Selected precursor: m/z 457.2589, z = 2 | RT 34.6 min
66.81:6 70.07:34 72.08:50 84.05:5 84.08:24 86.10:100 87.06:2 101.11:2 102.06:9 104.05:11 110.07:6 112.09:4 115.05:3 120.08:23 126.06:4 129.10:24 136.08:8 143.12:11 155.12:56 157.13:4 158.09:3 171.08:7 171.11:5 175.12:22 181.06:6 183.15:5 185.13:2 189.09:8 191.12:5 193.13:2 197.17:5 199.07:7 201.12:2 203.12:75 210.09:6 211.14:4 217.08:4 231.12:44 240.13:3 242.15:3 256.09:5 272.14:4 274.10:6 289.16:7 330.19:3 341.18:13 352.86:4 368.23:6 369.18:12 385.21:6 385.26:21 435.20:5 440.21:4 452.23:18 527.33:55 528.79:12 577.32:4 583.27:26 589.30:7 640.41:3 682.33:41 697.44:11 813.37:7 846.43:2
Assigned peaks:
* 175.12 = y1
* 385.26 = y3
* 527.33 = y5
* 640.41 = y6
* 697.44 = y7
* 217.08 = b2
* 274.10 = b3
* 158.09 = y1-NH3
* 368.23 = y3-NH3
* 199.07 = b2-H2O
* 256.09 = b3-H2O
* 369.18 = b4-H2O
* 440.21 = b5-H2O
* 102.06 = a1
* 189.09 = a2
* 240.13 = internal AAP
* 242.15 = internal GLA
* 70.07 = Imm-P
* 84.05 = Imm-E-H2O
* 86.10 = Imm-L/I
* 112.09 = Imm-R-NH3
ID: ESGLAAPLR (99%)
PTMs: none; Elemental formula: C39H68N12O13; Theoretical neutral mass: 912.5029 Da; Precursor mass error: +0.4 ppm; Matched intensity: 37%; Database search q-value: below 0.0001; Source protein: Pseudouridine-5'-phosphate glycosidase (psuG, A1B316); Protein positions: 195-203; Protein's organism: Paracoccus denitrificans; Precursor neutral mass: 912.503 Da; Order not shown by the fragments: E1-S2, P7-L8
Further peaks fit a co-eluting peptide: VMVMYGGR, charge 2, m/z 456.73; its peaks: b2 231.12, y3 289.16, b3 330.19, y4 452.23, y5 583.27, y6 682.33, y7 813.37

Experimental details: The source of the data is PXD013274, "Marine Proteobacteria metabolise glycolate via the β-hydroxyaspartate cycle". The sample is from Paracoccus denitrificans PD1222. Experimental condition: strain: PD1222; material: cells; time: mid-exponential phase; extract: SDS lysate, tryptic peptides (SP3). Digestion of the proteins employed trypsin. The mass spectrometer used for acquisition was Q Exactive.